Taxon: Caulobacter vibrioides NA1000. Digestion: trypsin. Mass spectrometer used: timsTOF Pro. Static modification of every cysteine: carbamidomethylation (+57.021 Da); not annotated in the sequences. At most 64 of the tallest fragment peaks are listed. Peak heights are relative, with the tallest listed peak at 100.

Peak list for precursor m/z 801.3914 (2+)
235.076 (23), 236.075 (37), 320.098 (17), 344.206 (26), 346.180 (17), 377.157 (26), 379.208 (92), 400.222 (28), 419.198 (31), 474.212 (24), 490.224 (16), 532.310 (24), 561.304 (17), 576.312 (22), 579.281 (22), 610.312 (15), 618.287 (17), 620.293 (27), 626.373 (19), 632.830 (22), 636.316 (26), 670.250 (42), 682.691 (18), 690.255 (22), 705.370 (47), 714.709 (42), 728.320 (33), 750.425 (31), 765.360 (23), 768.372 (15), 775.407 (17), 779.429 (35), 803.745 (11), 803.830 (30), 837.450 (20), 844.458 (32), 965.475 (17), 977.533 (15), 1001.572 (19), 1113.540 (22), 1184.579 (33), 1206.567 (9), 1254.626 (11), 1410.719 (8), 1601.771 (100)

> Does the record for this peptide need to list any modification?
Yes, modified as follows: oxidation on M1.

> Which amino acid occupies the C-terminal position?
Arginine, i.e. R.

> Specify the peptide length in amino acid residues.
It has 15 residues.

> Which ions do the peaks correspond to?
379.208: y3
965.475: y9
1254.626: y12
235.076: b2
419.198: b4
490.224: b5
765.360: b7
1206.567: b12-NH3
1601.771: precursor

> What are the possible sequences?
M[+15.9949]SLAAFQSNTGVGFR
Confidence: 99%

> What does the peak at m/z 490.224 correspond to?
Peak at m/z 490.224, assigned b5: the first 5 residues (MSLAA), charge 1+.

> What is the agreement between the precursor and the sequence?
Calc. m/z 801.3907, error +0.9 ppm.

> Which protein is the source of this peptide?
TonB-dependent receptor (CCNA_00210, A0A0H3C4Q2), residues 261 to 275.

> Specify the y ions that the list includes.
y3, y9 and y12.